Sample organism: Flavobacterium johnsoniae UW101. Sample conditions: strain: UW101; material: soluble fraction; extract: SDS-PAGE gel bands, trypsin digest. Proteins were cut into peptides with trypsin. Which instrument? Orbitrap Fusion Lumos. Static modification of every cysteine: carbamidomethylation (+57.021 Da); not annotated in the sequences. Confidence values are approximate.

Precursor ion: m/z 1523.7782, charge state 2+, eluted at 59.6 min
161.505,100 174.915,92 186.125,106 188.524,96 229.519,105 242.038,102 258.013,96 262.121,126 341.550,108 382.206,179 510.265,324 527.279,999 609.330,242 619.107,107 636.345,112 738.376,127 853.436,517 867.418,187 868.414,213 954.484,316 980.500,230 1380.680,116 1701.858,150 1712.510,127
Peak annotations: y5 = 527.279 | y8 +PQT = 853.436 | y9 +T = 954.484 | b3 +(+26.02)-NLQ = 382.206 | b4 +Q = 510.265 | b5 +V = 609.330 | b6 +E = 738.376 | b7 +E = 867.418 | b8 +L = 980.500
Possible peptides:
1) (+26.02)-NLQQVEELAEQIIGM(+15.99)QLITPQTPPEGK (uncertain)
Measured neutral mass: 3045.542 Da